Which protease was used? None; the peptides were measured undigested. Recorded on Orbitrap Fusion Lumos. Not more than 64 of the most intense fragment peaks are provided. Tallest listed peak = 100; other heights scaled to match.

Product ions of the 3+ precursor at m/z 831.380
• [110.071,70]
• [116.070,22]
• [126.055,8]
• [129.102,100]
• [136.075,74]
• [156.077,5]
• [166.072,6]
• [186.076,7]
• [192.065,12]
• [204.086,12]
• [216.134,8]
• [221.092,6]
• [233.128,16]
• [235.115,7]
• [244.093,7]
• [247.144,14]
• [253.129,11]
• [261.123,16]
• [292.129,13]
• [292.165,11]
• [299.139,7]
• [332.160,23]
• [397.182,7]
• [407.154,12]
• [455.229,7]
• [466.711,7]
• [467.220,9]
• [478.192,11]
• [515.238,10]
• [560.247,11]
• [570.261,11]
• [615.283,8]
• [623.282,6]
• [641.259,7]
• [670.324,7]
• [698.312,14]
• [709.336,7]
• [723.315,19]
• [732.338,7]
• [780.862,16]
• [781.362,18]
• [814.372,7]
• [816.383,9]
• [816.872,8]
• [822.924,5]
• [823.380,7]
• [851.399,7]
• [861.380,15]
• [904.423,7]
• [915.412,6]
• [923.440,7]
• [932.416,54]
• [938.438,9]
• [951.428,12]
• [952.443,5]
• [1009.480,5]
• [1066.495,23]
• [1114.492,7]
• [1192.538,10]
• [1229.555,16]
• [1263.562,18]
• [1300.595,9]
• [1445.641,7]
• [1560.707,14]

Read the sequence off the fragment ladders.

The precursor ion (m/z 831.380, charge 3+) has a neutral mass of 2491.118 Da.

The y ions, taken from the C-terminus, build up from water plus a proton (19.018):
y1 116.070: +97.052 = P
y2 253.129: +137.059 = H
y4 397.182: +144.053 = a gap, perhaps G + S
y5 560.247: +163.065 = Y
y6 723.315: +163.068 = Y
y7 851.399: +128.084 = K
y8 938.438: +87.039 = S
y9 1009.480: +71.042 = A
y10 1066.495: +57.015 = G
y11 1229.555: +163.060 = Y
y12 1300.595: +71.040 = A
y14 1560.707: +260.112 = a gap, perhaps L/I + M(+15.99), or P + Y
Remainder from the last y ion to MH+: 931.42 = an unresolved gap

b-ion ladder, read starting at the N-terminus, from a single proton (1.007):
b2 292.165: +291.158 = a gap, perhaps K + Y
b3 455.229: +163.064 = Y
b4 570.261: +115.032 = D
b 698.312: +128.051 = a gap, perhaps Q, or A + G
b 861.380: +163.068 = Y
b 932.416: +71.036 = A
b 1192.538: +260.122 = a gap, perhaps L/I + M(+15.99), or P + Y
b 1263.562: +71.024 = A

The steps fix <gap 291.158>YD<gap 128.051>YA<gap 260.122>AYGASKYY<gap 144.053>HP, where a mass stands for residues that they leave open.

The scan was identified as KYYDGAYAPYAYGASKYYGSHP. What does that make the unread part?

291.158: KY, 291.158 by calculation
128.051: GA, 128.059 by calculation
260.122: PY, 260.116 by calculation
144.053: GS, 144.053 by calculation
Whole peptide: calculated 2491.112 Da, measured 2491.118.

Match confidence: 99%
Peaks accounted for:
ion	m/z
y1	116.070
y2	253.129
y4	397.182
y5	560.247
y6	723.315
y7	851.399
y8	938.438
y9	1009.480
y10	1066.495
y11	1229.555
y11^2	615.283
y12	1300.595
y13^2	732.338
y14	1560.707
y14^2	780.862
y15^2	816.383
b2	292.165
b3	455.229
b4	570.261
b6	698.312
b7	861.380
b8	932.416
b8^2	466.711
b9^2	515.238
b10	1192.538
b11	1263.562
y13-H2O	1445.641
b11-H2O^2	623.282
a6	670.324
a8	904.423
internal SK	216.134
internal YG	221.092
internal PY-CO	233.128
internal DGA	244.093
internal PY	261.123
internal GAY	292.129
internal YAP	332.160
internal YDGA	407.154
imm. H	110.071
imm. Y	136.075
y14^2 iso1	781.362